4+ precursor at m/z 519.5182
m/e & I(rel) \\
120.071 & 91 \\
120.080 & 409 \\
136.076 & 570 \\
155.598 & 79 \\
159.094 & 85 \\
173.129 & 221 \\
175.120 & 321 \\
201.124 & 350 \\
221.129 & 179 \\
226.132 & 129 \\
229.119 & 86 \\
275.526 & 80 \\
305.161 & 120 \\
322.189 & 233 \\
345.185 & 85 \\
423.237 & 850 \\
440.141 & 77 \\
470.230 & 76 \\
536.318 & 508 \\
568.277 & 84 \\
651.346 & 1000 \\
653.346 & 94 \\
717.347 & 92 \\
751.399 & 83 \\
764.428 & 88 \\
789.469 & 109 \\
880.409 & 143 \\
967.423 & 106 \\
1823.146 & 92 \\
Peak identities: {"y1": 175.120, "y2": 322.189, "y3": 423.237, "y4": 536.318, "y5": 651.346, "y6": 764.428, "b7": 717.347, "b8": 880.409, "y2-NH3": 305.161, "int(SL-CO)": 173.129, "int(SL)": 201.124, "int(LD)": 229.119, "imm F": 120.080, "imm Y": 136.076}
ID: APGKDTFYSLGSSLDITFR (90%)
Modified residues: none | Formula: C94H143N23O30 | Theoretical neutral mass: 2074.0371 Da | Precursor error: +3.2 ppm | Bond coverage: 8 of 18 | Protein match: Mannan-binding lectin serine protease 2 (MASP2, O00187) | Location: 100-118 | Organism: Homo sapiens | Residues the ladder does not order: A1-F7, S9-S13

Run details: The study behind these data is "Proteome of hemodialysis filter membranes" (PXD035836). Sampled organism(s): Homo sapiens. Digestion protease: trypsin. Fragmentation mode: HCD.